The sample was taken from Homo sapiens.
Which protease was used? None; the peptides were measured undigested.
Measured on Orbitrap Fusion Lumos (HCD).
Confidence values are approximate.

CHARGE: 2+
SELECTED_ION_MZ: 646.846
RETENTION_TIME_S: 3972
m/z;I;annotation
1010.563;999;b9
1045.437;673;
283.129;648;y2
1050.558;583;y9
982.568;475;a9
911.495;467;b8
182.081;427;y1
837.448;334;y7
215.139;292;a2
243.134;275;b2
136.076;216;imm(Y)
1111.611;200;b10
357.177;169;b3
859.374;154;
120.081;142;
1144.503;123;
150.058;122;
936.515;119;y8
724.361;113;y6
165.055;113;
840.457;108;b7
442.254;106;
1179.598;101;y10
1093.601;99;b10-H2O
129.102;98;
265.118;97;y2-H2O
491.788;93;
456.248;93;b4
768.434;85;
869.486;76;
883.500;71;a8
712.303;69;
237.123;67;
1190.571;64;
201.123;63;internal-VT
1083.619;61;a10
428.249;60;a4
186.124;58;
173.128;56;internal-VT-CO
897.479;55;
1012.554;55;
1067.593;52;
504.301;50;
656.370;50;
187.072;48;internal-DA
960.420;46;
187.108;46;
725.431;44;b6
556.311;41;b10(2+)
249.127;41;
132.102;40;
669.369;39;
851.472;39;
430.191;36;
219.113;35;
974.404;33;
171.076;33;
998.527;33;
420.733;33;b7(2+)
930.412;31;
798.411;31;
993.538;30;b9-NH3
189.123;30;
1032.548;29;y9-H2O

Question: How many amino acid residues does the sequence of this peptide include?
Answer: Number of residues: 11.

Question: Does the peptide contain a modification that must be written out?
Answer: Negative.

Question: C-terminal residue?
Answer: Tyrosine, i.e. Y.

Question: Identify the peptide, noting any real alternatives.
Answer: LENVIRDAVTY (0.99)

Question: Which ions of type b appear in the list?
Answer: b2, b3, b4, b6, b7, b8, b9 and b10.

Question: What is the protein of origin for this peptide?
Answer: Histone H4 (H4C1, P62805), residues 63 to 73.

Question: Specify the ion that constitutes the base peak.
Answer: The ion at m/z 1010.563 is b9, corresponding to the first 9 residues (LENVIRDAV), charge 1+.